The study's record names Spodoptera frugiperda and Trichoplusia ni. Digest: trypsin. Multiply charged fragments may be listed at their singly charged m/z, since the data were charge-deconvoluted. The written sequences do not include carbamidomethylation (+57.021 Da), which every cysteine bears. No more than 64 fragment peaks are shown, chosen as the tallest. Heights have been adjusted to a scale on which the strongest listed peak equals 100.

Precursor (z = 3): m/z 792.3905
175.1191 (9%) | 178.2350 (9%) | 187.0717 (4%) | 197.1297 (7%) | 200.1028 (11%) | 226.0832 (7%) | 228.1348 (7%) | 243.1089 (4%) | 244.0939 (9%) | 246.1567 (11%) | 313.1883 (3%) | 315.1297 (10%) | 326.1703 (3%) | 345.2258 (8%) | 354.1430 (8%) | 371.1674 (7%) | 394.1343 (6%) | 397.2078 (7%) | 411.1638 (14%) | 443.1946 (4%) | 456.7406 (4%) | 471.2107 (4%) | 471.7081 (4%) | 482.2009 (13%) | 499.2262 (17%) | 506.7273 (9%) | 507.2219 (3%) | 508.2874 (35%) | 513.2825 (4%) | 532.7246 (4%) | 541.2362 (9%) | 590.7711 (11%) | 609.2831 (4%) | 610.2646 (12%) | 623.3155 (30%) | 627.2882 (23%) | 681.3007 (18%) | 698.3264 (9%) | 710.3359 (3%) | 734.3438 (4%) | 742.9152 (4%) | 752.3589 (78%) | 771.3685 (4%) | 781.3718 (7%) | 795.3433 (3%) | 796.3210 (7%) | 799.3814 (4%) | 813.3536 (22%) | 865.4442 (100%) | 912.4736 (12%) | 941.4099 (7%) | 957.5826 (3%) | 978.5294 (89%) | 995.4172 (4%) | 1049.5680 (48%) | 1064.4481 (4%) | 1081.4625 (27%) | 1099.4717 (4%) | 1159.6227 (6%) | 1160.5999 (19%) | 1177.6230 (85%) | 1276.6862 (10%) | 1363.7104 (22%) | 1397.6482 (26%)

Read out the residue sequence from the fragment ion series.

The precursor is at m/z 792.3905, its charge is 3+, and its neutral mass is 2374.150 Da.

y ladder (C-terminus first), start = water + proton (19.018):
y1 175.1191: +156.1013 = R
y2 246.1567: +71.0376 = A
y3 345.2258: +99.0691 = V
y4 508.2874: +163.0616 = Y
y5 623.3155: +115.0281 = D
y6 752.3589: +129.0434 = E
y7 865.4442: +113.0853 = L/I
y8 978.5294: +113.0852 = L/I
y9 1049.5680: +71.0386 = A
y10 1177.6230: +128.0550 = Q
y11 1276.6862: +99.0632 = V
y12 1363.7104: +87.0242 = S
Taking the last y ion from MH+ leaves 1011.45 = a gap of unknown composition

From a start of one proton (1.007), the b ions read from the N-terminal end:
b2 243.1089: +242.1016 = maybe N + Q; order not shown
b3 371.1674: +128.0585 = Q
b 499.2262: +128.0588 = maybe Q, or A + G; order not shown
b 627.2882: +128.0620 = Q
b 698.3264: +71.0382 = A
b 813.3536: +115.0272 = D
b 941.4099: +128.0563 = Q
b 1099.4717: +158.0618 = maybe A + S, or G + T; order not shown
b 1397.6482: +298.1765 = a gap of unknown composition

Joining the ladders at b 941.4099 and y 1363.7104: 71.04 = A

Partial sequence: <gap 242.1016>Q<gap 128.0588>QADQASVQALLEDYVAR. L = Leu or Ile.

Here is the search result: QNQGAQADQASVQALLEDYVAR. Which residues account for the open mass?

242.1016: QN, 242.102 by calculation
128.0588: GA, 128.059 by calculation
The whole peptide comes to 2374.151 Da, against 2374.150 measured.

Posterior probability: 99%
Fragment assignments: y1 175.1191, internal AD 187.0717, internal AQ 200.1028, b2-NH3 226.0832, internal VQ 228.1348, b2 243.1089, internal DQ 244.0939, y2 246.1567, internal QAL 313.1883, internal QAD 315.1297, y3 345.2258, b3-NH3 354.1430, b3 371.1674, b4-NH3 411.1638, b5-NH3 482.2009, b5 499.2262, y4 508.2874, b6-H2O 609.2831, b6-NH3 610.2646, y5 623.3155, b6 627.2882, b7-NH3 681.3007, b7 698.3264, y6-H2O 734.3438, y6 752.3589, b8-H2O 795.3433, b8-NH3 796.3210, b8 813.3536, y7 865.4442, b9 941.4099, y8 978.5294, b10-NH3 995.4172, y9 1049.5680, b11-H2O 1081.4625, b11 1099.4717, y10-H2O 1159.6227, y10-NH3 1160.5999, y10 1177.6230, y11 1276.6862, y12 1363.7104, b14 1397.6482